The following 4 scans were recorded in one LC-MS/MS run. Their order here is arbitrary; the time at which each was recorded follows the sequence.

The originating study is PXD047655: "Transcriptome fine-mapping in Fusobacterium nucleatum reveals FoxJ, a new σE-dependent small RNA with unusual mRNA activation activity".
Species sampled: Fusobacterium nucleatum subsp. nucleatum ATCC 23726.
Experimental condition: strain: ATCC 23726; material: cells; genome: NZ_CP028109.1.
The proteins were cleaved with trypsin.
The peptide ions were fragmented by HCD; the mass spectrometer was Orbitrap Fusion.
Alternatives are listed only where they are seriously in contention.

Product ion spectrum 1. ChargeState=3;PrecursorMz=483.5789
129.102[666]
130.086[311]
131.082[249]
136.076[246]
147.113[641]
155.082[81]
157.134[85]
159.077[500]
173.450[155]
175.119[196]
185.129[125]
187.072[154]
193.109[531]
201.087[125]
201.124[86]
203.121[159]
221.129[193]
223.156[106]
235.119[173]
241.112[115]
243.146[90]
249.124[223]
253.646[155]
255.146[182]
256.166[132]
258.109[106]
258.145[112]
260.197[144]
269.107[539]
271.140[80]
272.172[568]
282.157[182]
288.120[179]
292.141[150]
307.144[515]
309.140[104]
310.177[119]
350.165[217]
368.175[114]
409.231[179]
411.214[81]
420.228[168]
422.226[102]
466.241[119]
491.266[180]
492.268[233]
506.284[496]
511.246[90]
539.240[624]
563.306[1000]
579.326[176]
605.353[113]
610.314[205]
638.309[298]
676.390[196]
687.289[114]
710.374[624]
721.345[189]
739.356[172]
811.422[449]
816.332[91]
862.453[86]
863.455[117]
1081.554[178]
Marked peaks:
* 175.119 = y1
* 272.172 = y2
* 409.231 = y3
* 506.284 = y4
* 253.646 = y4²⁺
* 563.306 = y5
* 282.157 = y5²⁺
* 710.374 = y6
* 811.422 = y7
* 1081.554 = y11
* 269.107 = b2
* 368.175 = b3
* 539.240 = b6
* 638.309 = b7
* 739.356 = b8
* 255.146 = y2-NH3
* 350.165 = b3-H2O
* 721.345 = b8-H2O
* 241.112 = a2
* 511.246 = a6
* 610.314 = a7
* 155.082 = internal GP
* 201.124 = internal VT
* 221.129 = internal TF-CO
* 235.119 = internal PH
* 249.124 = internal TF
* 258.145 = internal GVT
* 271.140 = internal VGGG
* 292.141 = internal GPH
Interpretation: HMVGGGVTFGPHPR [confident, 99%]
Eluted at 52.8 min

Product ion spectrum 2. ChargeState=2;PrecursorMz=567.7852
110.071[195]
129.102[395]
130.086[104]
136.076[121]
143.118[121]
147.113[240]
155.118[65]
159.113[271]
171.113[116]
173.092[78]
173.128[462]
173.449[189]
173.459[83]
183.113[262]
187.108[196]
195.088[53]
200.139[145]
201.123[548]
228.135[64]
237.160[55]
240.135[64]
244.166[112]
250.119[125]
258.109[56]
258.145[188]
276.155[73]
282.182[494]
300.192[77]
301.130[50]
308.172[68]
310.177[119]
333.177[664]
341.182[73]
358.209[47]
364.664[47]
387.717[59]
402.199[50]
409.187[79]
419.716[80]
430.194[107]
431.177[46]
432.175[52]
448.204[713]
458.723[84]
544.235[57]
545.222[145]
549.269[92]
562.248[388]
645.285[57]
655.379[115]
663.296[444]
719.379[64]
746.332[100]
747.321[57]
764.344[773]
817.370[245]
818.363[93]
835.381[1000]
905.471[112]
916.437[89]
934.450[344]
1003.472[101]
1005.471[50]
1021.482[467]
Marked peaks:
* 147.113 = y1
* 276.155 = y2
* 333.177 = y3
* 448.204 = y4
* 562.248 = y5
* 663.296 = y6
* 764.344 = y7
* 835.381 = y8
* 934.450 = y9
* 1021.482 = y10
* 201.123 = b2
* 300.192 = b3
* 129.102 = y1-H2O
* 130.086 = y1-NH3
* 258.145 = y2-H2O
* 430.194 = y4-H2O
* 431.177 = y4-NH3
* 544.235 = y5-H2O
* 545.222 = y5-NH3
* 645.285 = y6-H2O
* 746.332 = y7-H2O
* 747.321 = y7-NH3
* 817.370 = y8-H2O
* 409.187 = y8-H2O²⁺
* 916.437 = y9-H2O
* 458.723 = y9-H2O²⁺
* 1003.472 = y10-H2O
* 183.113 = b2-H2O
* 282.182 = b3-H2O
* 173.128 = a2
* 143.118 = internal VA-CO
* 159.113 = internal SV-CO
* 171.113 = internal VA
* 173.092 = internal AT
* 187.108 = internal SV
* 432.175 = internal TTNN(+0.98)
Interpretation: ISVATTNN(+0.98)GEK [confident, 98%]
Eluted at 36.3 min

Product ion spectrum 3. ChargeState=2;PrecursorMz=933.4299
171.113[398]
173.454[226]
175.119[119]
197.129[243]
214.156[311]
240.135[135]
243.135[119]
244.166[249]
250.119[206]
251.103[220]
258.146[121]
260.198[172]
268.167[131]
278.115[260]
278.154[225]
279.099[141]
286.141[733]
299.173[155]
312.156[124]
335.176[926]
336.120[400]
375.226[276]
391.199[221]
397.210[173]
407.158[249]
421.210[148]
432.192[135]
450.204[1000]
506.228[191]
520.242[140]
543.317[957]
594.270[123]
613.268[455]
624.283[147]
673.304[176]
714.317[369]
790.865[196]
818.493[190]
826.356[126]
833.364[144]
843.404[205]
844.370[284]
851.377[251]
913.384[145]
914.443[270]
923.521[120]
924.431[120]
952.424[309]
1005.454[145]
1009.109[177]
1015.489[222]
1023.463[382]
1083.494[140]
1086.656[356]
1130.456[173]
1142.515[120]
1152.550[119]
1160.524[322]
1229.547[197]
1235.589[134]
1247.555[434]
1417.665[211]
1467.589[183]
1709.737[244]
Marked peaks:
* 278.154 = y2
* 335.176 = y3
* 450.204 = y4
* 613.268 = y5
* 714.317 = y6
* 851.377 = y7
* 952.424 = y8
* 1023.463 = y9
* 1160.524 = y10
* 1247.555 = y11
* 624.283 = y11²⁺
* 1417.665 = y13
* 790.865 = y14²⁺
* 171.113 = b2
* 286.141 = b3
* 506.228 = b5
* 843.404 = b8
* 914.443 = b9
* 1015.489 = b10
* 1152.550 = b11
* 432.192 = y4-H2O
* 833.364 = y7-H2O
* 1005.454 = y9-H2O
* 1142.515 = y10-H2O
* 1229.547 = y11-H2O
* 1235.589 = b12-H2O
* 258.146 = a3
* 924.431 = precursor-H2O²⁺
* 251.103 = internal DY-CO
* 279.099 = internal DY
* 336.120 = internal DYG
* 421.210 = internal YGLS
Interpretation: AVDYGLSHATHTYN(+0.98)GMK [confident, 99%]
Eluted at 55.4 min

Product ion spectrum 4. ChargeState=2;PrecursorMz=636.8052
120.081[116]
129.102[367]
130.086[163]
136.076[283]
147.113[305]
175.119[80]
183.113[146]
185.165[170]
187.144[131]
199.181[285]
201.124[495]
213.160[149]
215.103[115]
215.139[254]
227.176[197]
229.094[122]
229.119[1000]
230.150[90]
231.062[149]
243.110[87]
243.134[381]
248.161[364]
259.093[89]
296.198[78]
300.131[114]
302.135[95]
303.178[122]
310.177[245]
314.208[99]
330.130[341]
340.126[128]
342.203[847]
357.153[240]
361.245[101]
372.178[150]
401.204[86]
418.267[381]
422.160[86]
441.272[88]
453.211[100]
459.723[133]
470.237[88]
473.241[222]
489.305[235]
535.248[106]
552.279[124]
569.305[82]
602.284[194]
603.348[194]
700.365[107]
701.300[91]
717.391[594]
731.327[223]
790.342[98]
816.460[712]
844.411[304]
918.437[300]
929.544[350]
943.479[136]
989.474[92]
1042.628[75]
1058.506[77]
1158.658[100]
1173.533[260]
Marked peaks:
* 147.113 = y1
* 310.177 = y2
* 473.241 = y3
* 602.284 = y4
* 731.327 = y5
* 844.411 = y6
* 943.479 = y7
* 1058.506 = y8
* 1173.533 = y9
* 215.103 = b2
* 330.130 = b3
* 129.102 = y1-H2O
* 130.086 = y1-NH3
* 302.135 = a3
* 342.203 = internal VLE
* 372.178 = internal LEE
* 422.160 = internal EEY
* 136.076 = imm Y
Interpretation: VN(+0.98)DVLEEYYK [confident, 99%]
Eluted at 79.4 min